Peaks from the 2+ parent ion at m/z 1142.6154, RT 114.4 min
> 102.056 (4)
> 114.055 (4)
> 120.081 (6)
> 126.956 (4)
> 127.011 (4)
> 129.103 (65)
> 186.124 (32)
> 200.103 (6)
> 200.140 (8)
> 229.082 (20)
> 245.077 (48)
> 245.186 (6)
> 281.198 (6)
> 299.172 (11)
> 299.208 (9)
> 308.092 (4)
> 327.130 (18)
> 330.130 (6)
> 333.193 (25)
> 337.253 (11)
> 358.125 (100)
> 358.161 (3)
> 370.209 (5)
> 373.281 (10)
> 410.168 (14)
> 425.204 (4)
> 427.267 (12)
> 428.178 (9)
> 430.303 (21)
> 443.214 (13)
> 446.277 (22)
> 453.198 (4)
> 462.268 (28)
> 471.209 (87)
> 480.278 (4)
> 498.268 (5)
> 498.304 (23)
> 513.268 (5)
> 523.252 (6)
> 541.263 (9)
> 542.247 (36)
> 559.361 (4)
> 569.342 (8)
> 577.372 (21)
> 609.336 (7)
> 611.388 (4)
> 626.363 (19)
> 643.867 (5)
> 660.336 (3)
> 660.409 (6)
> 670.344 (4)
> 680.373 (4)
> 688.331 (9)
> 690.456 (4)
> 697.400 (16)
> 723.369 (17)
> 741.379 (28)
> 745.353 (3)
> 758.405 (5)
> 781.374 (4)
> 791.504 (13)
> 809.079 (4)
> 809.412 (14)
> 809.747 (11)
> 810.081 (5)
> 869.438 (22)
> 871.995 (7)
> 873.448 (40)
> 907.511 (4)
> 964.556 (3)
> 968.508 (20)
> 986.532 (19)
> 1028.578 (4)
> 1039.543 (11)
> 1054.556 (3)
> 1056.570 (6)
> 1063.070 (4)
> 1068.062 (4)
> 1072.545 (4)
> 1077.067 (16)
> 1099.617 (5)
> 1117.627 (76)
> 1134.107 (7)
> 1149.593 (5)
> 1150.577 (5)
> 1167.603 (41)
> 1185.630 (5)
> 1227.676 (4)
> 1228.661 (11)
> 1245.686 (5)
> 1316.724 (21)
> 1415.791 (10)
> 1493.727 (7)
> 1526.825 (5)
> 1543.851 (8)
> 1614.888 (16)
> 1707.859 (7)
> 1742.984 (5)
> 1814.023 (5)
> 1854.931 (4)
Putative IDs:
- [+42.0106]-ADEIAKAQVAQPGGDTIFGKII 99%
Modifications: acetylation on the N-terminus | Explained intensity: 71% | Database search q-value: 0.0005 | Protein match: Adenosine 5'-monophosphoramidase HINT1 (Hint1, P70349) | Organism: Mus musculus | Order taken from the database: P12-D15
Fragment matches:
ion	m/z
imm. E	102.056
b1+	114.055
imm. F	120.081
GK internal	186.124
AQ internal	200.103
AK internal	200.140
b2+	229.082
DE internal	245.077
y2+	245.186
AQV internal	299.172
GKI internal	299.208
PGGD internal	327.130
a3+	330.130
FGK internal	333.193
b3+	358.125
DEI internal	358.161
AQVA internal	370.209
y3+	373.281
KAQV internal	427.267
PGGDT internal	428.178
y4+	430.303
a4+	443.214
IFGK internal	446.277
b4-H2O+	453.198
b4+	471.209
PGGDTI internal	541.263
b5+	542.247
y5+	577.372
b6+	670.344
y6+	690.456
b7-H2O+	723.369
b7+	741.379
y7+	791.504
b8+	869.438
y17++	871.995
y18++	907.511
b9+	968.508
y20++	1028.578
b10+	1039.543
b21-H2O++	1068.062
b21++	1077.067
y11-H2O+	1099.617
y11+	1117.627
precursor-NH3++	1134.107
b11-H2O+	1149.593
b11-NH3+	1150.577
b11+	1167.603
y12-H2O+	1227.676
y12-NH3+	1228.661
y12+	1245.686
y13+	1316.724
y14+	1415.791
b15+	1493.727
y15-NH3+	1526.825
y15+	1543.851
y16+	1614.888
b17+	1707.859
y17+	1742.984
y18+	1814.023
b18+	1854.931

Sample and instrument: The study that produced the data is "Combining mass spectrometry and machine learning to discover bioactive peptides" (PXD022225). Species sampled: Mus musculus. Sample details: material: liver; strain: C57BL/KS; genotype: Lepr db/+; health: lean control; time: age 15 weeks. These peptides were analyzed without prior protease digestion. Fragment ions were generated by HCD.